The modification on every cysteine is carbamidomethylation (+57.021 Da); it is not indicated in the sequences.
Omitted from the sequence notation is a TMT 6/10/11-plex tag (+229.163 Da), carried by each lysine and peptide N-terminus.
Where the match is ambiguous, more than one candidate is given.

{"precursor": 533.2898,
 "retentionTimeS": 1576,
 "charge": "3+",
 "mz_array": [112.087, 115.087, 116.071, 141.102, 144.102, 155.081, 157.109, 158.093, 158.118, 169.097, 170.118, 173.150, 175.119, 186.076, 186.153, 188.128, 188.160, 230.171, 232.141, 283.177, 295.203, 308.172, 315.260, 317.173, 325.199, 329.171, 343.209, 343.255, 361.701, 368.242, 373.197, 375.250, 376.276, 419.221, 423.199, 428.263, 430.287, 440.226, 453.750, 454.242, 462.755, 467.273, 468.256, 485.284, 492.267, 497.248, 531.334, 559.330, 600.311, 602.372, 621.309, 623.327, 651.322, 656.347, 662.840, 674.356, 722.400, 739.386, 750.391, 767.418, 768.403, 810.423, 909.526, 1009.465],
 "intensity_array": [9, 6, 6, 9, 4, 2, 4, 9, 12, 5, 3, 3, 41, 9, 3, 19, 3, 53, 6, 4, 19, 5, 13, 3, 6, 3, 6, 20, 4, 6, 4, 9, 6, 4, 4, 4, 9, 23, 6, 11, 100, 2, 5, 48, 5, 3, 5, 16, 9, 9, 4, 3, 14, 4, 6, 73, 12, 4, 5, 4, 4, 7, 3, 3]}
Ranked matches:
  ISEDPARDGPGVR: 99%
Mods: only the fixed ones; Chemical formula: C64[13C]4H113N20[15N]O23; Bonds covered: 9 of 12; Source protein: Ryanodine receptor 1 (Ryr1, E9PZQ0); Location: 2387-2399; Order taken from the database: P5-R7, P10-G11
Ions assigned: y9^2+ at 462.755, b4 at 674.356, whole tag at 230.171, y5 at 485.284, y1 at 175.119, internal DPAR at 440.226, b1 at 343.255, b3 at 559.330, a1 at 315.260, y9-17^2+ at 454.242, y1-17 at 158.093, internal PA-28 at 141.102, imm R-17 at 112.087, b2 at 430.287, y6 at 600.311, y8-17 at 810.423, b11^2+ at 662.840, y9-18^2+ at 453.750, internal PAR at 325.199, internal PA at 169.097, y5-17 at 468.256, a3 at 531.334, y4 at 428.263, y1-18 at 157.109, b4-18 at 656.347, y7-17 at 739.386, internal PARDG at 497.248, internal GP at 155.081

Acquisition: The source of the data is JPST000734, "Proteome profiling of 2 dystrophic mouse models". The analysed material came from Mus musculus. Recorded for this sample: strain: C57BL/6 background; material: tibialis anterior muscle; health: mixed: healthy and Duchenne muscular dystrophy models; time: 16 weeks of age; multiplexed genotypes: wild type, mdx, mdx52 (3 mice each); fraction: IEF fraction 46. Protein cleavage by trypsin. Peptides were fragmented with HCD and the spectra were recorded on Q Exactive.